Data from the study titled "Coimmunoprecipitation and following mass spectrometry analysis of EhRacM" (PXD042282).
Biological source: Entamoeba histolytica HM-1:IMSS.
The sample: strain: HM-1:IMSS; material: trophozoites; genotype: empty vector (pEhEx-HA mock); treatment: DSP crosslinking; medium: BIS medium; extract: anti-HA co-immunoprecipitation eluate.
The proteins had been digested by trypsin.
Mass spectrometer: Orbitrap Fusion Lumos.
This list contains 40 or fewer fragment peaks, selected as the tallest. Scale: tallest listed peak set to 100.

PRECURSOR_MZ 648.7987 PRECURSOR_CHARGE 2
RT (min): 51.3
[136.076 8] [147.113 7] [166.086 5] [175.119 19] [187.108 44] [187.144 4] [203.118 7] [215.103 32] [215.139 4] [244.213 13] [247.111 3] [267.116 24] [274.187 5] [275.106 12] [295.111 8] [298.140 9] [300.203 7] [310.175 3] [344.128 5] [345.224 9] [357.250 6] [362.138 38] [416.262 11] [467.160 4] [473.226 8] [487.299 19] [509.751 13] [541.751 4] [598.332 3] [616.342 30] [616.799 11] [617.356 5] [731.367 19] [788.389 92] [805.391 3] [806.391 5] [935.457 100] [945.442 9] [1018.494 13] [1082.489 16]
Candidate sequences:
1. DVM[Oxidation]FGDEAAAVR - secure
Monoisotopic mass: 1295.5816 Da
Explained intensity: 83%
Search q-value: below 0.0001
From protein: Actin-related protein 2 (EHI_111050, C4M5I6)
Protein positions: 49-60
Observed mass: 1295.583 Da
Residues the ladder does not order: D1-V2
Interpreted peaks: y1 (175.119); a2 (187.108); b2 (215.103); VM[Oxidation] internal (247.111); M[Oxidation]F-CO internal (267.116); y2 (274.187); M[Oxidation]F internal (295.111); b3-CH4SO (298.140); b3-H2O (344.128); y3 (345.224); b3 (362.138); y4 (416.262); M[Oxidation]FGD internal (467.160); y5 (487.299); y10-CH4SO++ (509.751); y10++ (541.751); y6-H2O (598.332); y6 (616.342); precursor-CH4SO++ (616.799); y7 (731.367); y8 (788.389); y9 (935.457); y10-CH4SO (1018.494); y10 (1082.489)